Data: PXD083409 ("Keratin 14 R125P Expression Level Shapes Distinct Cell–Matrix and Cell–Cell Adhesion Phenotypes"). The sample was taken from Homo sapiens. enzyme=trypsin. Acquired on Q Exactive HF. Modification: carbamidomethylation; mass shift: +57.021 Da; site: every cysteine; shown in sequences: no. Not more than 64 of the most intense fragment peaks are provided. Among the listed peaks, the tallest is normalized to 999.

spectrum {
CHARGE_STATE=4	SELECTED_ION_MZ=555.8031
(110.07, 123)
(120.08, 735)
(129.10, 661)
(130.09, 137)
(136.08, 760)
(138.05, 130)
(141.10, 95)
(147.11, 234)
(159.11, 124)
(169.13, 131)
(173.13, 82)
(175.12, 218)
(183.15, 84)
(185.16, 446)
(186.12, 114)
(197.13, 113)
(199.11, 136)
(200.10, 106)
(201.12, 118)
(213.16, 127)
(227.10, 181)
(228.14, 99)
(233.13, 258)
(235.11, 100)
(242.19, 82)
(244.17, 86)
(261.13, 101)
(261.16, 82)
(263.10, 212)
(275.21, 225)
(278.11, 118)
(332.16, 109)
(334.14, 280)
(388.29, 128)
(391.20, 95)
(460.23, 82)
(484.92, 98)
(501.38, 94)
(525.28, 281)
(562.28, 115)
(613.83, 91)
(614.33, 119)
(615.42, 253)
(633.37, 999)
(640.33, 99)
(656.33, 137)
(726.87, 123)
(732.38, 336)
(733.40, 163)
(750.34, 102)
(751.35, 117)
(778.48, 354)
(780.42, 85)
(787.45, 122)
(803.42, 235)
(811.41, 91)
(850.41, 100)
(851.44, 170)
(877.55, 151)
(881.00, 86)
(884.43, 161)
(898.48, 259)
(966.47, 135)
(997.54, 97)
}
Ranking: {"M[Oxidation]LAQPLKDSDVEVYNIIKK": "almost certain"}
PTMs: oxidation on M1 | Formula: C99H166N24O31S | Calculated mass: 2219.1872 Da | Mass error: -1.7 ppm | Intensity explained: 33% | Observed mass: 2219.183 Da | Stretches of unproven order: M1-L2, P5-E12
Identified fragments: 129.10 y_1-H2O+, 130.09 y_1-NH3+, 136.08 immonium Y, 147.11 y_1+, 197.13 b_2-CH4SO+, 233.13 a_2+, 261.13 b_2+, 275.21 y_2+, 332.16 b_3+, 388.29 y_3+, 391.20 int YNI, 460.23 b_4+, 501.38 y_4+, 615.42 y_5+, 656.33 int PLKDSD, 778.48 y_6+, 877.55 y_7+, 881.00 y_15++